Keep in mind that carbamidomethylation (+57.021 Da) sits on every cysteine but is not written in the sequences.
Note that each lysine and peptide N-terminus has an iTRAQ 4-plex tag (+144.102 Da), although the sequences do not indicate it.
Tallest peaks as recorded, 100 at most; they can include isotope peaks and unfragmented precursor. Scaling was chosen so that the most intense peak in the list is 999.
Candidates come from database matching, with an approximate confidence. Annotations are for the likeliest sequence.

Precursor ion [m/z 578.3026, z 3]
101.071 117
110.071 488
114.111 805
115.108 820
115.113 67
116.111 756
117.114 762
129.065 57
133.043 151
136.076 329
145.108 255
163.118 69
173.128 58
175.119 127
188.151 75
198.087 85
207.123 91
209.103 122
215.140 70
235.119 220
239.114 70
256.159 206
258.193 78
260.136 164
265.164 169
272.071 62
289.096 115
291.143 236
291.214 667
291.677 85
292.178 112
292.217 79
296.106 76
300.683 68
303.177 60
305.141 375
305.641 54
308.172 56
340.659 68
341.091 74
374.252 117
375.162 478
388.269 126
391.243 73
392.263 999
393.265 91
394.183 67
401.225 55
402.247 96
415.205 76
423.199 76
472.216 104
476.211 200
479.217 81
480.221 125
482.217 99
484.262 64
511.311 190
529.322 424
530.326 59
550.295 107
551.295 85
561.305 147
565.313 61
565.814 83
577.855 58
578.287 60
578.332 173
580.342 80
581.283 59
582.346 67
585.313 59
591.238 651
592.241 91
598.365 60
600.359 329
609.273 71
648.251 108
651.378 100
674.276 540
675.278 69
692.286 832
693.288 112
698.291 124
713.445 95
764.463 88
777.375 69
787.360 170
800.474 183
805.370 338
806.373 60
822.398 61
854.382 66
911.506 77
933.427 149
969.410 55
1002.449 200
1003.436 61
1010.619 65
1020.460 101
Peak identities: 291.21 (y1+); 392.26 (y2+); 529.32 (y3+); 265.16 (y3++); 600.36 (y4+); 300.68 (y4++); 713.45 (y5+); 800.47 (y6+); 260.14 (b1+); 476.21 (b3+); 591.24 (b4+); 692.29 (b5+); 805.37 (b6+); 933.43 (b7+); 1020.46 (b8+); 374.25 (y2-H2O+); 511.31 (y3-H2O+); 256.16 (y3-H2O++); 582.35 (y4-H2O+); 291.68 (y4-H2O++); 911.51 (y7-NH3+); 674.28 (b5-H2O+); 787.36 (b6-H2O+); 1002.45 (b8-H2O+); 1003.44 (b8-NH3+); 777.38 (a6+); 209.10 (internal-AH); 215.14 (internal-TL); 239.11 (internal-HT); 101.07 (immonium Q); 110.07 (immonium H); 145.11 (whole tag); 114.11 (reporter); 115.11 (reporter); 115.11 (reporter); 116.11 (reporter); 117.11 (reporter); 292.22 (y1+ M+1); 393.27 (y2+ M+1); 530.33 (y3+ M+1); 592.24 (b4+ M+1); 675.28 (b5-H2O+ M+1); 693.29 (b5+ M+1); 806.37 (b6+ M+1)
Potential peptides:
1) DSEDTLQSLAHTK [0.99]
PTMs: only the fixed ones | Elemental formula: C67[13C]6H121N19[15N]2O27 | Error: -1.3 ppm | Explained intensity: 67% | Source protein: Tektin-3 (Tekt3, Q6X6Z7) | Protein positions: 440-452 | Taxon: Mus musculus | Precursor neutral mass: 1731.886 Da

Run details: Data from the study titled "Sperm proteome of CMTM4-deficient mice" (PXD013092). Biological source: Mus musculus. The sample: material: sperm; itraq mix: Cmtm4 knockout and wild type. Proteolytic enzyme: trypsin. Source instrument: Q Exactive.